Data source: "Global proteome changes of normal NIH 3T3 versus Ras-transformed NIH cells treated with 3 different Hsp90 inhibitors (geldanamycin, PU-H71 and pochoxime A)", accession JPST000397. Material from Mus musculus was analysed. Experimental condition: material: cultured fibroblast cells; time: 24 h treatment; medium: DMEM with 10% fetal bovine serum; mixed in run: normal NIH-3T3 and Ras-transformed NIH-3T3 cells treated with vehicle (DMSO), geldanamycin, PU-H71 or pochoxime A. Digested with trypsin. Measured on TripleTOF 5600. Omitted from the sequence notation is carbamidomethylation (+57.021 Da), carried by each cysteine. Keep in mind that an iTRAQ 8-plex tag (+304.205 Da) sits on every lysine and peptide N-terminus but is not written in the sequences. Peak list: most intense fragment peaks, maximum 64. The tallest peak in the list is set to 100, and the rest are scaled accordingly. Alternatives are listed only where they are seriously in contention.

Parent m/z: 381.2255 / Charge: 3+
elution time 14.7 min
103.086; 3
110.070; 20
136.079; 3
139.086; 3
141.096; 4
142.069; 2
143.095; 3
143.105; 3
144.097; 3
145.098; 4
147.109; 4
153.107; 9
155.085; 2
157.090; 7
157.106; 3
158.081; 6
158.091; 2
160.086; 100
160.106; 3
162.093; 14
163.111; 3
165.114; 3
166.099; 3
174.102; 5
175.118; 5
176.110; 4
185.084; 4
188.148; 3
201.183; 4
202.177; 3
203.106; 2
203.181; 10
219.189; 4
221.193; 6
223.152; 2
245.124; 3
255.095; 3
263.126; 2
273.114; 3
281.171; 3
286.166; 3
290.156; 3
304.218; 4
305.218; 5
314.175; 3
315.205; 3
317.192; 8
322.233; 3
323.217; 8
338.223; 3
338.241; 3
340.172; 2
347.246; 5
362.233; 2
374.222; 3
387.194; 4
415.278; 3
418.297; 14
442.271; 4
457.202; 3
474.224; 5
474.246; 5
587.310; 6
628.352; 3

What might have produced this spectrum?
LHISPDR, probability 98%

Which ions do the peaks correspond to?
| m/z | ion |
|---|---|
| 110.070 | imm H |
| 157.106 | y1-H2O |
| 158.091 | y1-NH3 |
| 175.118 | y1 |
| 273.114 | y2-NH3 |
| 387.194 | y3 |
| 418.297 | b1 |
| 457.202 | y4-NH3 |
| 474.224 | y4 |
| 587.310 | y5 |

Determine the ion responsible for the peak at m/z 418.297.
mz=418.297; ion=b1; description=the first residue (L), charge 1+

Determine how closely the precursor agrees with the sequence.
Against the calculated m/z of 381.2259, the error is -1.0 ppm.

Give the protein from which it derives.
Macrophage migration inhibitory factor (Mif, P34884), residues 88 to 94.